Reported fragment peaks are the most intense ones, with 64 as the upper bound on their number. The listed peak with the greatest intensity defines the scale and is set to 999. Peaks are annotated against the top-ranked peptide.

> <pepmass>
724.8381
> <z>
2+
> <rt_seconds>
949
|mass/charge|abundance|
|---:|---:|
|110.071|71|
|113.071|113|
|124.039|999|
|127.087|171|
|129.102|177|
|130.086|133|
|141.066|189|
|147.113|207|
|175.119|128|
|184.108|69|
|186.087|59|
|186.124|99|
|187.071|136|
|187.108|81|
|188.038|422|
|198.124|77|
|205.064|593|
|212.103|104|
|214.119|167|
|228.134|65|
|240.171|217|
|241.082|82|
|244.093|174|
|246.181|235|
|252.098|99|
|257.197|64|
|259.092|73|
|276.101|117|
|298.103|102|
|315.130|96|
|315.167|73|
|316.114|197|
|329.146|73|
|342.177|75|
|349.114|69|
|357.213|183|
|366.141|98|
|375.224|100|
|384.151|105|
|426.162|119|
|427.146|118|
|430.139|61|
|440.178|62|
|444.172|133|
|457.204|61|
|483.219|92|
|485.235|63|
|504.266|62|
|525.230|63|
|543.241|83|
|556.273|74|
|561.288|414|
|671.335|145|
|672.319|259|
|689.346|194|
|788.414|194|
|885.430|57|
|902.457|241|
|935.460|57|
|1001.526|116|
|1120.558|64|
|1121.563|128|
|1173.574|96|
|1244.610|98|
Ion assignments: 129.102 is y1-H2O, 130.086 is y1-NH3, 141.066 is b2-CH4SO, 147.113 is y1, 205.064 is b2, 212.103 is b3-CH4SO, 244.093 is int. AGD, 246.181 is y2, 276.101 is b3, 298.103 is int. GEE-H2O, 315.130 is int. QGE, 316.114 is int. GEE, 329.146 is int. DVN, 342.177 is int. NVQ, 357.213 is y3-H2O, 375.224 is y3, 384.151 is b5-CH4SO, 430.139 is b5-H2O, 444.172 is int. QGEE, 483.219 is b6-CH4SO, 504.266 is y4, 561.288 is y5, 671.335 is y6-H2O, 672.319 is y6-NH3, 689.346 is y6, 788.414 is y7, 885.430 is y8-NH3, 902.457 is y8, 1001.526 is y9, 1173.574 is y11, 1244.610 is y12
ID: GM(ox)AGDVNVQGEEVK
Confidence in the match: confident, 99%
Chemical formula: C58H97N17O24S
Calculated mass: 1447.6613 Da
Mass error: +0.2 ppm
Backbone bonds with an ion: 11 of 13
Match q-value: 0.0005
Cleavage: one end was not made by the enzyme

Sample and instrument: The origin of the sample is Scylla paramamosain. Label-free proteomics of mud crab gills to study responses to low (5 ppt) and high (33 ppt) salinity compared with 25 ppt control, after 6 hours and 10 days of exposure. Three individuals per group were sampled. enzyme=trypsin. Fragmentation was carried out by HCD, with Orbitrap Fusion Lumos as the instrument.